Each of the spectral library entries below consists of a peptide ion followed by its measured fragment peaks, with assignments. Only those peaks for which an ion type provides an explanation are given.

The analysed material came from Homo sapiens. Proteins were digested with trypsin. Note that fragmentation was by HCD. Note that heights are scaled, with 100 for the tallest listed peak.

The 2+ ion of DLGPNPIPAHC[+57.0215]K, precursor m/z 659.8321
110.0708 21 imm(H)
129.1015 36 y1-H2O
130.0852 7 y1-NH3
133.0423 14 imm(C(cam))
147.1115 13 y1
184.1071 5 PN-CO internal
201.1217 30 a2
212.1006 31 PN internal
229.1171 8 b2
269.1233 17 GPN internal
306.1546 6 PAH internal
307.1411 6 y2
444.2013 15 y3
515.2435 5 y4
594.2795 4 b6
612.2866 100 y5
822.4194 55 y7
936.4588 6 y8
Match probability: 0.99

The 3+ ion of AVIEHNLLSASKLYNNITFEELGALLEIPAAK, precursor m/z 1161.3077
129.1018 7 y1-H2O
218.1492 9 y2
240.1333 7 PAA internal
386.2386 100 y4
499.3229 19 y5
522.3020 5 a5
550.2963 9 b5
628.3652 14 y6
664.3403 15 b6
741.4481 15 y7
777.4221 22 b7
854.5346 11 y8
890.5074 29 b8
925.5673 10 y9
932.5063 7 b17-NH3^2+
941.0125 11 b17^2+
959.5265 7 b9-H2O
977.5405 9 b9
982.5916 38 y10
983.0253 8 b18-NH3^2+
991.5370 8 b18^2+
1030.5621 11 b10-H2O
1048.5719 11 b10
1095.6801 15 y11
1129.5988 7 b20^2+
1135.6071 9 b11
1194.1122 15 b21^2+
1224.7162 12 y12
1250.6600 6 b22^2+
1314.6849 8 b24^2+
1353.7498 16 y13
1500.8204 13 y14
1601.8748 24 y15
Match probability: 0.90